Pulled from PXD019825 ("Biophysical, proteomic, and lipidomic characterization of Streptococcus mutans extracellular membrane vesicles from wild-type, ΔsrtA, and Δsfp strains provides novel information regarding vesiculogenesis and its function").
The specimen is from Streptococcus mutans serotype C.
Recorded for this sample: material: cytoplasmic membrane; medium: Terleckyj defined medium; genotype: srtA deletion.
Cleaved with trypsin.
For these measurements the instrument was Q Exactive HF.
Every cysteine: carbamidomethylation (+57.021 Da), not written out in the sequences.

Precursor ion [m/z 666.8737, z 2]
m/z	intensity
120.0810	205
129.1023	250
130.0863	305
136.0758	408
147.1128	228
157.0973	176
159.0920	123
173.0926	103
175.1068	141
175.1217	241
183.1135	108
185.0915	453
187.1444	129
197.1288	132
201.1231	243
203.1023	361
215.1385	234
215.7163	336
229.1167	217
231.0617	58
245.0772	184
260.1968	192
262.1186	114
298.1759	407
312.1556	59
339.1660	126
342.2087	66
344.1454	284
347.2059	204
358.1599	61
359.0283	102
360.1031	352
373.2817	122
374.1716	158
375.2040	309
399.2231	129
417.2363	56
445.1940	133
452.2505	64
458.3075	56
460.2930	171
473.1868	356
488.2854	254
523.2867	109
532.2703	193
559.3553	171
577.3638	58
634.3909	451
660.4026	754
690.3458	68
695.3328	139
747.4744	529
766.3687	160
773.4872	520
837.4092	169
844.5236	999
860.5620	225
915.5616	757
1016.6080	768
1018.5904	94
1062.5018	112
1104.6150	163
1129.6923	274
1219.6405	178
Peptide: IDDEIIGGFIIK (confident)
Intensity explained: 33%
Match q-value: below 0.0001
Residues the ladder does not order: G8-F9
Peaks accounted for:
120.0810	205	F immonium
129.1023	250	y_1-H2O
130.0863	305	y_1-NH3
136.0758	408	n/a
147.1128	228	y_1
157.0973	176	n/a
159.0920	123	n/a
173.0926	103	n/a
175.1068	141	n/a
175.1217	241	n/a
183.1135	108	n/a
185.0915	453	n/a
187.1444	129	n/a
197.1288	132	n/a
201.1231	243	a_2
203.1023	361	n/a
215.1385	234	n/a
215.7163	336	n/a
229.1167	217	b_2
231.0617	58	n/a
245.0772	184	n/a
260.1968	192	y_2
262.1186	114	GGF internal
298.1759	407	n/a
312.1556	59	n/a
339.1660	126	n/a
342.2087	66	n/a
344.1454	284	b_3
347.2059	204	n/a
358.1599	61	DEI internal
359.0283	102	n/a
360.1031	352	DDE internal
373.2817	122	y_3
374.1716	158	n/a
375.2040	309	IGGF internal
399.2231	129	n/a
417.2363	56	n/a
445.1940	133	a_4
452.2505	64	n/a
458.3075	56	n/a
460.2930	171	n/a
473.1868	356	b_4
488.2854	254	n/a
523.2867	109	n/a
532.2703	193	n/a
559.3553	171	n/a
577.3638	58	y_5
634.3909	451	y_6
660.4026	754	n/a
690.3458	68	n/a
695.3328	139	n/a
747.4744	529	y_7
766.3687	160	n/a
773.4872	520	n/a
837.4092	169	n/a
844.5236	999	n/a
860.5620	225	y_8
915.5616	757	n/a
1016.6080	768	n/a
1018.5904	94	n/a
1062.5018	112	n/a
1104.6150	163	y_10
1129.6923	274	n/a
1219.6405	178	y_11
Likely also present: TTLTAAITTVLAR [z=2] - 203.1023: b_2 | 417.2363: b_4 | 458.3075: y_4 | 559.3553: y_5 | 660.4026: y_6 | 773.4872: y_7 | 844.5236: y_8 | 915.5616: y_9 | 1016.6080: y_10 | 1129.6923: y_11